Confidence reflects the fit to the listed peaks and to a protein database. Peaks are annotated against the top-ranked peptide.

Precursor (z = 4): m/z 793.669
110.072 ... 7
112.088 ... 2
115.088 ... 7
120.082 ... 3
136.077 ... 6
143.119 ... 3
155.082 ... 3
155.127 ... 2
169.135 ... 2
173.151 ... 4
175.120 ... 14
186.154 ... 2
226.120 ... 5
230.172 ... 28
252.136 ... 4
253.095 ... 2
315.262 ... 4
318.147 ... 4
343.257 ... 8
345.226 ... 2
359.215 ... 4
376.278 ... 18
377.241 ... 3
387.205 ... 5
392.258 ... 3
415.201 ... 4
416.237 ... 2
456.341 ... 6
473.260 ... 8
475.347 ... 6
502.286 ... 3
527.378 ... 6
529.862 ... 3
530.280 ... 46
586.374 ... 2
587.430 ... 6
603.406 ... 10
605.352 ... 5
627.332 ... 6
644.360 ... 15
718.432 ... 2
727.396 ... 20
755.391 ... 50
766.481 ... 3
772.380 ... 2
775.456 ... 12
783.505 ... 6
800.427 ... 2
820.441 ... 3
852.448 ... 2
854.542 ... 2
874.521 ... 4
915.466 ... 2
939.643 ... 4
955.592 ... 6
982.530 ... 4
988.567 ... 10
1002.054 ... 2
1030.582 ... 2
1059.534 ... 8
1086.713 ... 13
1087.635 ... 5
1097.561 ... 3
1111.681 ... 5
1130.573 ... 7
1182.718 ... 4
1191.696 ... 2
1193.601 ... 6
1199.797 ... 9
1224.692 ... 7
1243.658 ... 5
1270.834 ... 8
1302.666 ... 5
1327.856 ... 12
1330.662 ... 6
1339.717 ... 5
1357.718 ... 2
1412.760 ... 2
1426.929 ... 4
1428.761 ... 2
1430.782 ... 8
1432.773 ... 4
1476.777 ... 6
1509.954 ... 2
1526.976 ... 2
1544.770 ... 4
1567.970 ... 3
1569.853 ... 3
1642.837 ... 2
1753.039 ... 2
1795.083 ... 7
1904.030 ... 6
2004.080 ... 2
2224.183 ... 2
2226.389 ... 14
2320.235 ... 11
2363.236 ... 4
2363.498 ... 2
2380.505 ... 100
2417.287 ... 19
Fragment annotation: 110.072: imm(H), 136.077: imm(Y), 230.172: cleaved tag, 252.136: internal PPG, 318.147: internal PGY, 359.215: b1+, 376.278: y1+, 415.201: internal PPGY, 416.237: b2+, 473.260: b3+, 475.347: y2+, 502.286: a4+, 530.280: b4+, 586.374: y3-NH3+, 603.406: y3+, 627.332: b5+, 718.432: y4+, 727.396: a6+, 755.391: b6+, 775.456: y5+, 852.448: b7+, 874.521: y6+, 988.567: y7+, 1002.054: y16++, 1087.635: y8+, 1224.692: y9+, 1339.717: y10+, 1476.777: y11+, 1904.030: y15+, 2320.235: y19+, 2417.287: y20+
Suggested sequence: [+229.1629]-EGGGPQPPGYVSNLLHDHVNVGDQVK[+229.1629]
How sure: confident
Also possible: none found
Formula: C134[13C]8H221N37[15N]2O43
Share of listed intensity explained: 43%
Backbone bonds with an ion: 20 of 25
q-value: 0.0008
From protein: Flavohemoprotein (hmp, P39662)
Protein positions: 226-251
Protein's organism: Cupriavidus necator
Observed mass: 3170.647 Da
Order taken from the database: P8-Y10, S12-L15

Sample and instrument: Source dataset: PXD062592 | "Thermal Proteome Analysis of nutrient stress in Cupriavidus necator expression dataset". The analysed material came from Cupriavidus necator H16. Experimental condition: strain: H16; material: cells. Proteolysis: trypsin. What were the spectra measured on? Q Exactive. Charge deconvolution was applied to those fragments whose charge was readable.